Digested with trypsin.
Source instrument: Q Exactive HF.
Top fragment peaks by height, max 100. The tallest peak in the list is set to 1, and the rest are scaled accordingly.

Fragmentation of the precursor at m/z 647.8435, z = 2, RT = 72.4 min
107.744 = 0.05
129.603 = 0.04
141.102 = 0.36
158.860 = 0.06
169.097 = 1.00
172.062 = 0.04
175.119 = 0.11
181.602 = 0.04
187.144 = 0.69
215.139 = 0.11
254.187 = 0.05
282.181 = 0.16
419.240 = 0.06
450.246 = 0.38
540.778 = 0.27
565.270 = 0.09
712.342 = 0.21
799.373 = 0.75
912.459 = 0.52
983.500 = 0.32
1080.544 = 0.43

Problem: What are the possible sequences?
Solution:
* TLPAISFDGFAR - very strong

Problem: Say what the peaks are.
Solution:
PA internal: 169.097
y7: 799.373
a2: 187.144
y8: 912.459
y10: 1080.544
y4: 450.246
PA-28 internal: 141.102
y9: 983.500
y10^2: 540.778
y6: 712.342
LPA internal: 282.181
y1: 175.119
b2: 215.139
y5: 565.270

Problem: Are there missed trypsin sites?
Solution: No missed cleavages.